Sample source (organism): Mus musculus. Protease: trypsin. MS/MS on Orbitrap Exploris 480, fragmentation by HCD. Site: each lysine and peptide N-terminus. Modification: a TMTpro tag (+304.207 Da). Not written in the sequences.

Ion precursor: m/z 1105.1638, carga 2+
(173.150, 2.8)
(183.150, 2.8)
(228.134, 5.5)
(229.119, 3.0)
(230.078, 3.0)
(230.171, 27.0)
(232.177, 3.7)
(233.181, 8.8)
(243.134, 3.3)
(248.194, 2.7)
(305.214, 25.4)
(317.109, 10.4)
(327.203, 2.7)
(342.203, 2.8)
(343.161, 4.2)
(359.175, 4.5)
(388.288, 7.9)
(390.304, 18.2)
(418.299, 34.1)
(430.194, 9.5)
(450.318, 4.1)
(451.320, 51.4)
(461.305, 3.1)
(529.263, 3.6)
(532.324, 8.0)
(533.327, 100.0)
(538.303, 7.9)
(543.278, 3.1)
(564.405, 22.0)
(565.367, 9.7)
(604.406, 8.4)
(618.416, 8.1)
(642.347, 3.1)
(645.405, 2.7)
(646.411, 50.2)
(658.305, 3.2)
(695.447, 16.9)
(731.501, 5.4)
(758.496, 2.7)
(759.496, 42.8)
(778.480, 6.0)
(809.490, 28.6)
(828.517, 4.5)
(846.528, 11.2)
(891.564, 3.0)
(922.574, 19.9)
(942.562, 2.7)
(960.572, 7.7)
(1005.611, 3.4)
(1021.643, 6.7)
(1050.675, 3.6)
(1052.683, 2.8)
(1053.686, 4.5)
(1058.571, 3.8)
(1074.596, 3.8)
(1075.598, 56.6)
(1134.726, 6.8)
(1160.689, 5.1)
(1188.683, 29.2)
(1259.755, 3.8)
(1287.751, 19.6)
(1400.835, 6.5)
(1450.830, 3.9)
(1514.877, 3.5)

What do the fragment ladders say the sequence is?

A neutral mass of 2208.313 Da follows from the precursor at m/z 1105.1638 with charge 2+.

Here is the y series, read from the C-terminus and starting from water plus a proton (19.018):
y1 451.320: +432.302 = K(+304.21)
y2 564.405: +113.085 = L/I
y3 695.447: +131.042 = M
y4 809.490: +114.043 = N
y5 922.574: +113.084 = L/I
y6 1021.643: +99.069 = V
y7 1134.726: +113.083 = L/I
y? 1450.830: +316.104 = an unassigned stretch
The gap from the last y ion to the whole peptide (MH+) is 758.49, which corresponds to an unassigned stretch

The b-ion series, read from the N-terminus, with a start of 1.007 (one proton):
b1 418.299: +417.292 = L/I with the terminal +304.21
b2 533.327: +115.028 = D
b3 646.411: +113.084 = L/I
b4 759.496: +113.085 = L/I
b5 846.528: +87.032 = S
b6 960.572: +114.044 = N
b7 1075.598: +115.026 = D
b8 1188.683: +113.085 = L/I
b9 1287.751: +99.068 = V
b10 1400.835: +113.084 = L/I
b11 1514.877: +114.042 = N
Subtract the last b ion from the whole peptide (MH+, less water): 676.43 = an unassigned stretch

Peptide: LDILSNDLVINMLK | calculated mass: 2208.305 Da. Telling L from I takes more than these masses.

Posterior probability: 99%
Fragment matches:
451.32: y1
564.41: y2
695.45: y3
809.49: y4
922.57: y5
1021.64: y6
1134.73: y7
1450.83: y10
418.30: b1
533.33: b2
646.41: b3
759.50: b4
846.53: b5
960.57: b6
1075.60: b7
1188.68: b8
1287.75: b9
1400.84: b10
1514.88: b11
828.52: b5-H2O
942.56: b6-H2O
1058.57: b7-NH3
390.30: a1
618.42: a3
731.50: a4
1160.69: a8
1259.76: a9
228.13: int IN
229.12: int DI
230.08: int ND
317.11: int SND
327.20: int VIN
342.20: int DIL
343.16: int NDL
359.18: int INM
430.19: int LSND
305.21: tag ion